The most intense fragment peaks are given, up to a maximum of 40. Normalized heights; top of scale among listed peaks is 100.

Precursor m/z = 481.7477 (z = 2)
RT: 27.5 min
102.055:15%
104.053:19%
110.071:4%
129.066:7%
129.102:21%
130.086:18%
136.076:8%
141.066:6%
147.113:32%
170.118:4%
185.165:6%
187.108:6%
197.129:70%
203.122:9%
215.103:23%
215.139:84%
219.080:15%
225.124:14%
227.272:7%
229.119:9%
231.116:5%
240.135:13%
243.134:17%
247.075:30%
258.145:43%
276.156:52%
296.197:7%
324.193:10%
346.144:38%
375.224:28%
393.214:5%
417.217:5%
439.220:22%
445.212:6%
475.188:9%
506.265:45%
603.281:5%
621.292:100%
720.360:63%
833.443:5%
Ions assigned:
147.113	y1 +K
276.156	y2 +E
375.224	y3 +V
506.265	y4 +M
621.292	y5 +D
720.360	y6 +V
833.443	y7 +L
243.134	b2 +EL
129.102	y1-H2O
130.086	y1-NH3
258.145	y2-H2O
603.281	y5-H2O
225.124	b2-H2O
324.193	b3-H2O
439.220	b4-H2O
102.055	a1
215.139	a2
187.108	internal VD-CO
203.122	internal MV-CO
215.103	internal VD
219.080	internal DM-CO
229.119	internal VE
231.116	internal MV
247.075	internal DM
346.144	internal VDM
445.212	internal VDMV
475.188	internal DMVE
104.053	M immonium
Best candidate: ELVDMVEK (0.99)
Modified residues: none
Formula: C41H71N9O15S
Calculated monoisotopic mass: 961.4790 Da
Explained intensity: 84%
Cleavages seen: 7 of 7
Neutral mass: 961.481 Da
Termini: one end was not made by the enzyme
Order not shown by the fragments: none

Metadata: Peptides were produced with trypsin as the protease. Method used for fragmentation: HCD.